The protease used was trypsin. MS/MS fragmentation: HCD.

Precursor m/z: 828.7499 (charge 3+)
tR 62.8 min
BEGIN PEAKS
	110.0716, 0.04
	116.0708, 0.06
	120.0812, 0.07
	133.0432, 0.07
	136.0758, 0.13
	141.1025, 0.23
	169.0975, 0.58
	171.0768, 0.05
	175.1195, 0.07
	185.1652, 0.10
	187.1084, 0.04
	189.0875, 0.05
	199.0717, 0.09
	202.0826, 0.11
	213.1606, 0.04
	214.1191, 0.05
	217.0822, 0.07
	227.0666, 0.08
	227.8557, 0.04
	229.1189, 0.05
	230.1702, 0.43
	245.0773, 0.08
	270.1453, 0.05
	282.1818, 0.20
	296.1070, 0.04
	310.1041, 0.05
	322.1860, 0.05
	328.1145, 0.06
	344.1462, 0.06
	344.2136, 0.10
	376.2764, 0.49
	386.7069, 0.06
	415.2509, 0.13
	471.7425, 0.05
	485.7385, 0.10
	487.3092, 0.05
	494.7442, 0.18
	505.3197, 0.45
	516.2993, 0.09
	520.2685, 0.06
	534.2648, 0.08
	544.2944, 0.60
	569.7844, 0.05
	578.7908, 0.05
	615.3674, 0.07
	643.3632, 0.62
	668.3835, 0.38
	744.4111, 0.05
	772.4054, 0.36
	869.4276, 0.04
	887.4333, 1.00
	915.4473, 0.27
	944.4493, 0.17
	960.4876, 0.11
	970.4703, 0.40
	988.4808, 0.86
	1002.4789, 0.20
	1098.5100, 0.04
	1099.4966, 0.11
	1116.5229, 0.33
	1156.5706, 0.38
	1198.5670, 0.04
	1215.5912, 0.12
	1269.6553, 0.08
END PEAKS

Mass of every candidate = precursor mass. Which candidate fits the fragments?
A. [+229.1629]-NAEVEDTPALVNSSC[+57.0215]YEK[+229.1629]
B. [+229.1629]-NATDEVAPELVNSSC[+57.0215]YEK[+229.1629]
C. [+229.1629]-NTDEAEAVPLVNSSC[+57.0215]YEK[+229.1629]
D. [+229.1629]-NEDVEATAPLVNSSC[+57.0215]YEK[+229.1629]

A, sequence [+229.1629]-NAEVEDTPALVNSSC[+57.0215]YEK[+229.1629].

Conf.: 0.99
Fragment annotation: {"133.04": "immonium C(cam)", "136.08": "immonium Y", "141.10": "int. PA-CO", "169.10": "int. PA", "185.17": "int. LV-CO", "189.09": "int. DT-CO", "199.07": "int. DT-H2O", "202.08": "int. NS", "213.16": "int. LV", "214.12": "int. VN", "217.08": "int. DT", "227.07": "int. ED-H2O", "229.12": "int. EV", "230.17": "intact tag", "245.08": "int. ED", "270.15": "int. TPA", "282.18": "int. PAL", "344.15": "int. VED", "344.21": "b1", "376.28": "y1", "415.25": "b2", "487.31": "y2-H2O", "505.32": "y2", "516.30": "a3", "544.29": "b3", "615.37": "a4", "643.36": "b4", "668.38": "y3", "744.41": "a5", "772.41": "b5", "869.43": "b6-H2O", "887.43": "b6", "915.45": "y5", "960.49": "a7", "970.47": "b7-H2O", "988.48": "b7", "1002.48": "y6", "1098.51": "y7-H2O", "1099.50": "y7-NH3", "1116.52": "y7", "1156.57": "b9", "1198.57": "y8-NH3", "1215.59": "y8", "1269.66": "b10"}